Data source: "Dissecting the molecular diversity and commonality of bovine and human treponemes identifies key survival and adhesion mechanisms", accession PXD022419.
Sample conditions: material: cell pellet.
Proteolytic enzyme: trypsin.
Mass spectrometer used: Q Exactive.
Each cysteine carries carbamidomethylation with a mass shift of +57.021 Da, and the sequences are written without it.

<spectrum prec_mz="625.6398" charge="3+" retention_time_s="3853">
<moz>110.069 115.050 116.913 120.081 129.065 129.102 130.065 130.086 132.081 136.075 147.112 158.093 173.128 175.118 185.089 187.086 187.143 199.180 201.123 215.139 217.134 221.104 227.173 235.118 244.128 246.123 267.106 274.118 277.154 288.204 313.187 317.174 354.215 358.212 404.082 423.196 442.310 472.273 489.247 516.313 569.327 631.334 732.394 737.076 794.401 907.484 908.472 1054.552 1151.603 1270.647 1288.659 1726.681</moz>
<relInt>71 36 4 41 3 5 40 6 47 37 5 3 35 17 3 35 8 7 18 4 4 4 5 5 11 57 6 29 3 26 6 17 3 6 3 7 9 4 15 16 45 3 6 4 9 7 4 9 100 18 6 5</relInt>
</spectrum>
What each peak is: 175.12 [y1 +R]; 288.20 [y2 +I]; 516.31 [y4 +VE]; 631.33 [y5 +D]; 794.40 [y6 +Y]; 907.48 [y7 +L]; 1054.55 [y8 +F]; 1151.60 [y9 +P]; 1288.66 [y10 +H]; 274.12 [b2 +SW]; 158.09 [y1-NH3]; 1270.65 [y10-H2O]; 246.12 [a2]; 235.12 [HP internal]; 267.11 [EH internal]; 277.15 [LY internal]; 358.21 [PFL internal]; 110.07 [imm. H]; 120.08 [imm. F]; 136.08 [imm. Y]
Top candidate: SWSPEHPFLYDVEIR
Reliability: very high
Molecular formula: C88H123N21O25; Explained intensity: 53%; Backbone bonds with an ion: 10 of 14; Observed mass: 1873.898 Da; Residues whose order the peaks leave open: S1-W2, S3-E5, V12-E13